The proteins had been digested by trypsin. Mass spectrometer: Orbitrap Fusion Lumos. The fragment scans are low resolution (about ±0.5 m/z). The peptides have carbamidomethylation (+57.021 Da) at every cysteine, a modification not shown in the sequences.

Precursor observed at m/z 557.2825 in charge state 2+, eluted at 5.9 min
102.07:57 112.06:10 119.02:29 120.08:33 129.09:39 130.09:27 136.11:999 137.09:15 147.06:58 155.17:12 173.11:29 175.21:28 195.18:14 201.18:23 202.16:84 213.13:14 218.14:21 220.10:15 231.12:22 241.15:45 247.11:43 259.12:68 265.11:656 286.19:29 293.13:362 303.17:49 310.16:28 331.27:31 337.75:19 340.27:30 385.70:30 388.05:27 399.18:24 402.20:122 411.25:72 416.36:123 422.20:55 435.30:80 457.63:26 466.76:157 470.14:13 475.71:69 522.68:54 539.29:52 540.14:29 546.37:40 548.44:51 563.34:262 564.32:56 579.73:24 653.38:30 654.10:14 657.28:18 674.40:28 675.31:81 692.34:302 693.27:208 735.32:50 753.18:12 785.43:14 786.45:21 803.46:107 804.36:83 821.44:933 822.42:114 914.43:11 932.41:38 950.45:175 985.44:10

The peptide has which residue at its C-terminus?
K, lysine.

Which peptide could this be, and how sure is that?
  YEEEFLRK, secure

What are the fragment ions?
120.08 (F immonium), 129.09 (y1-18), 147.06 (y1), 265.11 (a2), 286.19 (y2-17), 293.13 (b2), 303.17 (y2), 399.18 (y3-17), 402.20 (y6-18^2), 411.25 (y6^2), 416.36 (y3), 422.20 (b3), 466.76 (y7-18^2), 546.37 (y4-17), 548.44 (precursor-18^2), 563.34 (y4), 564.32 (y4 13C), 674.40 (y5-18), 675.31 (y5-17), 692.34 (y5), 803.46 (y6-18), 821.44 (y6), 822.42 (y6 13C), 932.41 (y7-18), 950.45 (y7)

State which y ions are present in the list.
y1, y2, y3, y4, y5, y6 and y7.

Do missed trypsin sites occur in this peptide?
1, located after R7.

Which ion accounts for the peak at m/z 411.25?
m/z 411.25 = y6^2; the last 6 residues (EEFLRK), charge 2+.

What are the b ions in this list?
b2 and b3.